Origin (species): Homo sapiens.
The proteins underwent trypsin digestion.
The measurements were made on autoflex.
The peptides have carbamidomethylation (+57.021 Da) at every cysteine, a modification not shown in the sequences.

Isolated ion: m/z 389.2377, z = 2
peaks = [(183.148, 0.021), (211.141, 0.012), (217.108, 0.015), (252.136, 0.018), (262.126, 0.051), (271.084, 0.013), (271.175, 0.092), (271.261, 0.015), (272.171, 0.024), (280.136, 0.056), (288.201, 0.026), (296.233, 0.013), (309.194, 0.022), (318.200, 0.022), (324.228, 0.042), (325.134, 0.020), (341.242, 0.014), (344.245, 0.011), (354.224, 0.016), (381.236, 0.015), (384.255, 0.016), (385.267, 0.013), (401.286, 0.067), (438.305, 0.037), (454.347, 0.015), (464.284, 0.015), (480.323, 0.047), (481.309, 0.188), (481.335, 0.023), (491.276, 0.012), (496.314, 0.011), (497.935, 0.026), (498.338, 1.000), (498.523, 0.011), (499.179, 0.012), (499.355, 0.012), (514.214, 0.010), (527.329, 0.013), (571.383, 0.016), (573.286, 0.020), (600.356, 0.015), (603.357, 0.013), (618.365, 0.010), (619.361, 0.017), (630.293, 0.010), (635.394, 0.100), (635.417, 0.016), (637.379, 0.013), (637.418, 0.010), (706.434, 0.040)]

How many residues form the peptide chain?
7 amino acid residues.

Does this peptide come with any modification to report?
No, none to report.

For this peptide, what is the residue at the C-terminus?
Arginine [R].

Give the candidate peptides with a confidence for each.
AAHPILR
Est. probability: 99%
Other possibilities: -

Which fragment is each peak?
y4+ at 498.34; y4-NH3+ at 481.31; y5+ at 635.39; y2-NH3+ at 271.18; y3+ at 401.29; b3+ at 280.14; b3-H2O+ at 262.13; y4-H2O+ at 480.32; PIL internal at 324.23; y6+ at 706.43; y2+ at 288.20; y5++ at 318.20; PI-CO internal at 183.15; y3-NH3+ at 384.26; b6+ at 603.36; PI internal at 211.14; y5-NH3+ at 618.37

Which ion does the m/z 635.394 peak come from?
The peak at m/z 635.394 is the ion y5+, which here means the last 5 residues (HPILR), charge 1+.